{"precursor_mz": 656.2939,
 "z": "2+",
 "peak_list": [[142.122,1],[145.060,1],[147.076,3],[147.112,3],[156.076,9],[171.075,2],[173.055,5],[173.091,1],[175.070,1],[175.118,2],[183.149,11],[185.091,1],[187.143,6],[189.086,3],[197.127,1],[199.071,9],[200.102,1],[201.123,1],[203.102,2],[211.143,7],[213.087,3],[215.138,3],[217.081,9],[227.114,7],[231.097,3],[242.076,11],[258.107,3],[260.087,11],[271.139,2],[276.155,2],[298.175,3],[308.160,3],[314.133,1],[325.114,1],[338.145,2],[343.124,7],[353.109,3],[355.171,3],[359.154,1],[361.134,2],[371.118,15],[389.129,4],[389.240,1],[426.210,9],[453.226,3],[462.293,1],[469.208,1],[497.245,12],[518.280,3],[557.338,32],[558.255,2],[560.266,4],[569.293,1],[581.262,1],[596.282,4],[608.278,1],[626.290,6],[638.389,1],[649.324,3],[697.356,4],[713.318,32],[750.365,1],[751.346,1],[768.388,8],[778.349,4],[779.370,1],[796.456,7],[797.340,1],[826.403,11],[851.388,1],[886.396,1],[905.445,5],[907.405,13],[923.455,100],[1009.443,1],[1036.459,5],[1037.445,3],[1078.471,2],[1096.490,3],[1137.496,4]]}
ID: GDSEPLSEAAQAH
Conf.: 0.99
PTMs: none
Chemical formula: C53H82N16O23
Precursor mass error: -0.5 ppm
Explained intensity: 64%
Backbone bonds with an ion: 11 of 12
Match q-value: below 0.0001
Species: Homo sapiens
Order not shown by the fragments: G1-D2
Assigned peaks:
- a2, 145.060
- y1, 156.076
- b2, 173.055
- internal PL-28, 183.149
- internal SE-28, 189.086
- internal SE-18, 199.071
- internal AQ, 200.102
- internal LS, 201.123
- internal PL, 211.143
- internal SE, 217.081
- y2, 227.114
- b3-18, 242.076
- b3, 260.087
- internal AAQ, 271.139
- internal PLS, 298.175
- internal SEP, 314.133
- y3-17, 338.145
- y3, 355.171
- internal SEAA, 359.154
- a4, 361.134
- b4-18, 371.118
- b4, 389.129
- y4, 426.210
- y9-18(2+), 453.226
- y5, 497.245
- internal PLSEAA, 569.293
- b6-18, 581.262
- y6-18, 608.278
- y6, 626.290
- y7, 713.318
- y8, 826.403
- y9-18, 905.445
- y9, 923.455

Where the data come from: Source organism: Homo sapiens. HCT116 cells, doxorubicin 1 µM and biotin 50 µM for 24 h, RIPA lysis, streptavidin bead enrichment of biotinylated proteins, on-bead trypsin digestion, label-free LC-MS/MS on Q Exactive (HCD). Recorded for this sample: strain: HCT116; material: cells; treatment: doxorubicin and biotin; dose: doxorubicin 1 µM; biotin 50 µM; time: 24 h; medium: McCoy's 5A with dialyzed FBS; extract: streptavidin enrichment of biotinylated proteins. Proteolysis was carried out with trypsin. The mass spectrometer was Q Exactive. Note that fragments of known charge are reported as if singly charged.